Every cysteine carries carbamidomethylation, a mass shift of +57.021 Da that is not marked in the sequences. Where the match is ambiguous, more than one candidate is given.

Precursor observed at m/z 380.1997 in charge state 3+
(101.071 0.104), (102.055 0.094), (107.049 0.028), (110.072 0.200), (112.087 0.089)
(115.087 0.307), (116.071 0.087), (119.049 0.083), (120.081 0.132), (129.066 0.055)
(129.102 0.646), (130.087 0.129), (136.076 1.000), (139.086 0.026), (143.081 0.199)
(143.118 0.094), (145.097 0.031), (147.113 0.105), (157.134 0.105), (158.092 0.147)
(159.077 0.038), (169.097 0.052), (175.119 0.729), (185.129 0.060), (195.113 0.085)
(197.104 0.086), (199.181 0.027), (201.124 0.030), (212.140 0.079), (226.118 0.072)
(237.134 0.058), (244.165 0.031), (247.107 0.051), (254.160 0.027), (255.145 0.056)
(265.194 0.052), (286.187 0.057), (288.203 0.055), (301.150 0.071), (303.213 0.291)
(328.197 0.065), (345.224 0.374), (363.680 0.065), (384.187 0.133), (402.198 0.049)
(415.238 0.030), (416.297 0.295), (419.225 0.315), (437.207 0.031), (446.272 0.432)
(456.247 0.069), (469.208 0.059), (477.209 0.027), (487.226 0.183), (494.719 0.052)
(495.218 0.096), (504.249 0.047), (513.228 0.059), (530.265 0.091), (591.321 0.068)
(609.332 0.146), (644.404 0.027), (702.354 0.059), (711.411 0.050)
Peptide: KGDTQYTGLR [0.99]
PTMs: none
Formula: C48H79N15O17
Monoisotopic mass: 1137.5778 Da
Matched intensity: 43%
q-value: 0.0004
Order not fixed by the main ion series: K1-D3
Explained peaks: 101.071 [imm Q], 112.087 [imm R-NH3], 136.076 [imm Y], 158.092 [y1-NH3], 159.077 [internal TG], 169.097 [b2-NH3], 175.119 [y1], 288.203 [y2], 301.150 [b3], 328.197 [y3-NH3], 345.224 [y3], 384.187 [b4-H2O], 402.198 [b4], 446.272 [y4], 513.228 [b5-NH3], 591.321 [y5-H2O], 609.332 [y5]

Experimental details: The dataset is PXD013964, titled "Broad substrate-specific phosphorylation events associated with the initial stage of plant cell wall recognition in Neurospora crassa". The origin of the sample is Neurospora crassa. Experimental condition: strain: FGSC 2489; genotype: wild type; medium: Vogel's salts, pre-grown on 2% sucrose; treatment: glucomannodextrins; dose: 2 mM; time: 2 minute. The digestion used trypsin. MS used: Q Exactive.